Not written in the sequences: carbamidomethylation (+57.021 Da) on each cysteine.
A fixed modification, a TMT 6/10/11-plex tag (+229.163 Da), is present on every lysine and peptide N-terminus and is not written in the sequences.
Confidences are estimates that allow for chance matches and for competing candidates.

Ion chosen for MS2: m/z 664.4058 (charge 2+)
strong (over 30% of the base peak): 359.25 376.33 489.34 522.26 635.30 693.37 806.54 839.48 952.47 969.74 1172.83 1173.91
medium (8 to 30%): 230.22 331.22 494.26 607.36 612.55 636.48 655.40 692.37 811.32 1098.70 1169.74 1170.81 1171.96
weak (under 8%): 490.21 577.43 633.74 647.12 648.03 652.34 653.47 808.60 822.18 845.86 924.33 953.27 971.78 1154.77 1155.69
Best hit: EYLGFIK
Confidence in the match: 99%
Chemical formula: C59[13C]8H104N10[15N]2O15
Calculated monoisotopic mass: 1326.7953 Da
Precursor mass error: +1.3 ppm
Intensity explained: 67%
Cleavages seen: 6 of 6
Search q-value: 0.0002
Protein match: Vacuolar protein 14 C-terminal Fig4-binding domain-containing protein (PAPYR_10180, A0ABQ8UDT2)
Precursor neutral mass: 1326.797 Da
Order not shown by the fragments: none
Annotated peaks:
- 376.33: y1
- 489.34: y2
- 693.37: y4
- 806.54: y5
- 969.74: y6
- 359.25: b1
- 522.26: b2
- 635.30: b3
- 692.37: b4
- 839.48: b5
- 952.47: b6
- 331.22: a1
- 494.26: a2
- 607.36: a3
- 655.40: parent-H2O++
- 490.21: y2 M+1
- 953.27: b6 M+1

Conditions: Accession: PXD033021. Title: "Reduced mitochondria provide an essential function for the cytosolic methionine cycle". Biological source: Paratrimastix pyriformis. For digestion, trypsin was used. Fragmentation was carried out by CID, with Orbitrap Fusion as the instrument. Fragments were measured at unit resolution, so match them within 0.5 m/z.